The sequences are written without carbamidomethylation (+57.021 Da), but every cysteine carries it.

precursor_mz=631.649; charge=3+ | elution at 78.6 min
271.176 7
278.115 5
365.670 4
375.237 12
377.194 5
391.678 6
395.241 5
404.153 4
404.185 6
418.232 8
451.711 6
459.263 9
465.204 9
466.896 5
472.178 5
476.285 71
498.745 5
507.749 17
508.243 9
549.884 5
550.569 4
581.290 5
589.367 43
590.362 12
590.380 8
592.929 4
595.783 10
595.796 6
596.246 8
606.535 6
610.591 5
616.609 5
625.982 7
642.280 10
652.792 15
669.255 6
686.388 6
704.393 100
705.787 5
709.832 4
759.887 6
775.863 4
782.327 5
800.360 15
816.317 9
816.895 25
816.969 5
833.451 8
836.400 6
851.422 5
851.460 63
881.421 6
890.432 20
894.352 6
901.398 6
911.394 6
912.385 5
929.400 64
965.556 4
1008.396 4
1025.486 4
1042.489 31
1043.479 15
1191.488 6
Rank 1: LFDEHGTELFDLTSIR
Probability: 0.99
Theoretical neutral mass: 1891.9316 Da
Bond coverage: 10 of 15
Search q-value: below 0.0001
Interpreted peaks: 704.393 -> y6; 476.285 -> y4; 929.400 -> b8; 851.460 -> y7; 589.367 -> y5; 1042.489 -> b9; 816.895 -> y14 2+; 890.432 -> y15 2+; 652.792 -> b11 2+; 800.360 -> b7; 375.237 -> y3; 642.280 -> b5; 465.204 -> b8 2+; 833.451 -> y7-H2O; 625.982 -> precursor-NH3 3+; 271.176 -> y2-NH3; 391.678 -> b7-H2O 2+; 911.394 -> b8-H2O; 881.421 -> y15-H2O 2+; 686.388 -> y6-H2O

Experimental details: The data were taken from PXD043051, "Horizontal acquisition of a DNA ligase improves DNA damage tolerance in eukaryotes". Origin (species): Adineta vaga. Conditions of this sample: material: whole animal soluble protein extract. The digestion used trypsin. Spectrometer: timsTOF Pro.